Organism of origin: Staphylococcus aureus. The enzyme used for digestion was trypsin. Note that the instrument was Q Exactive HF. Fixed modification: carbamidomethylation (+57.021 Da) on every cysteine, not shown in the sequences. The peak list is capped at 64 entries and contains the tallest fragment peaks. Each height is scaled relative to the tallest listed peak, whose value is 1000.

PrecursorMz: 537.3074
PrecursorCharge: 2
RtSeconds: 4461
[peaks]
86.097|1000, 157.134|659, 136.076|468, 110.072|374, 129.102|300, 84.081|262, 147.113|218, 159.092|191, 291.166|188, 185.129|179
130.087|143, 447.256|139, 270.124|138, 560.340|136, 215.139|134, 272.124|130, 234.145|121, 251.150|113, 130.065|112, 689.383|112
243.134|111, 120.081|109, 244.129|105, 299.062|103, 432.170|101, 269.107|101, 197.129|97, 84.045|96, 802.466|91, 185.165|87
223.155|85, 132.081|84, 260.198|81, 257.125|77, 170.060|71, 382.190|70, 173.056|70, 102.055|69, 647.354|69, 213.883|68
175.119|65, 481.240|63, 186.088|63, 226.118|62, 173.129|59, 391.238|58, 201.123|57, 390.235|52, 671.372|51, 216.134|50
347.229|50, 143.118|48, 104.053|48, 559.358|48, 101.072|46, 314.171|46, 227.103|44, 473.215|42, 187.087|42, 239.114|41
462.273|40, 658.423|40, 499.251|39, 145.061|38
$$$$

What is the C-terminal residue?
K, that is, lysine.

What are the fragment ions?
147.11 = y1; 260.20 = y2; 391.24 = y3; 462.27 = y4; 647.35 = y6; 185.13 = b2; 314.17 = b3; 129.10 = y1-H2O; 130.09 = y1-NH3; 157.13 = a2; 257.13 = internal ANA; 84.05 = imm(E-H2O); 84.08 = imm(K-NH3); 86.10 = imm(L/I); 102.06 = imm(E); 104.05 = imm(M)

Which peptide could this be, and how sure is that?
AIEIANAMLK, probable, 90%
Further peaks fit a co-eluting peptide: NGVIELGVGSK, 2+, precursor 536.80. Ions: 234.15 = y2; 291.17 = y3; 390.24 = y4; 447.26 = y5; 560.34 = y6; 689.38 = y7; 802.47 = y8